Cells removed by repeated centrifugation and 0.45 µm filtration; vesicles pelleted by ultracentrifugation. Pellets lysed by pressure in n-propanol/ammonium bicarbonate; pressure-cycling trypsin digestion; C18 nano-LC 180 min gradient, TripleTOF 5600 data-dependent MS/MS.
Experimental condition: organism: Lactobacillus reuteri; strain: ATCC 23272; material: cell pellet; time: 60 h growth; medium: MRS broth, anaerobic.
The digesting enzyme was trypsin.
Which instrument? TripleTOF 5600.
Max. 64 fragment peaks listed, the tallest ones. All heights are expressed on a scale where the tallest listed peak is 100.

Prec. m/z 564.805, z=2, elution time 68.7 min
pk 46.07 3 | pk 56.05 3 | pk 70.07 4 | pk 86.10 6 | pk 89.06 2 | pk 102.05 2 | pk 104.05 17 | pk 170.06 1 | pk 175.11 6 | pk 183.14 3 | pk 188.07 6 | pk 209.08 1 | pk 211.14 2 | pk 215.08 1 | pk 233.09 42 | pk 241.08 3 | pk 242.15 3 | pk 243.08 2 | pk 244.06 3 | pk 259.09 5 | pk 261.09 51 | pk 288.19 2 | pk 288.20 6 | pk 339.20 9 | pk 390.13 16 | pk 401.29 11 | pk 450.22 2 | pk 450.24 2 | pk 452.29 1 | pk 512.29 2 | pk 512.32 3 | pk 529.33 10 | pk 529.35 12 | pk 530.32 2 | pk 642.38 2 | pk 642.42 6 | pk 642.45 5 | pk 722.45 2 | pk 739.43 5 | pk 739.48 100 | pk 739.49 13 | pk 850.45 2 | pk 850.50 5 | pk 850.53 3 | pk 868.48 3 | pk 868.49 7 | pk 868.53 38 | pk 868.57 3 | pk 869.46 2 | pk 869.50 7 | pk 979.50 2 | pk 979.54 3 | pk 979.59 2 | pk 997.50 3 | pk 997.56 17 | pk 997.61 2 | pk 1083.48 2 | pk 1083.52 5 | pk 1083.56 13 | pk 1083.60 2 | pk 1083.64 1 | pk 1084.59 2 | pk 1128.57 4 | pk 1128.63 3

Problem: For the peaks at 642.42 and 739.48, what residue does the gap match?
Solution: The separation is 97.06, consistent with proline (P) at residue mass 97.05.

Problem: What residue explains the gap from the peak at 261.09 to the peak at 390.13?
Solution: Delta = 129.04; match: glutamate (E) (residue mass 129.04).

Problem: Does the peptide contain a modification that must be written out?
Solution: The answer is no.

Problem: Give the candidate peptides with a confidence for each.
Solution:
- MEEPIQLLR [confident]

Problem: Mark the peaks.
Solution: 70.07: imm(P) | 86.10: imm(L/I) | 102.05: imm(E) | 104.05: imm(M) | 175.11: y1 | 211.14: internal-PI | 233.09: a2 | 241.08: internal-EE-H2O | 242.15: internal-IQ | 243.08: b2-H2O | 259.09: internal-EE | 261.09: b2 | 288.20: y2 | 339.20: internal-PIQ | 390.13: b3 | 401.29: y3 | 452.29: internal-PIQL | 512.32: y4-NH3 | 529.35: y4 | 642.42: y5 | 722.45: y6-NH3 | 739.48: y6 | 850.50: y7-H2O | 868.53: y7 | 979.54: y8-H2O | 997.56: y8

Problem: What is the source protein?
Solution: Arginine--tRNA ligase (argS, A5VL03, Limosilactobacillus reuteri), residues 263 to 271.

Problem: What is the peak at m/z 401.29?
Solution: m/z 401.29, ion y3, the last 3 residues (LLR), charge 1+.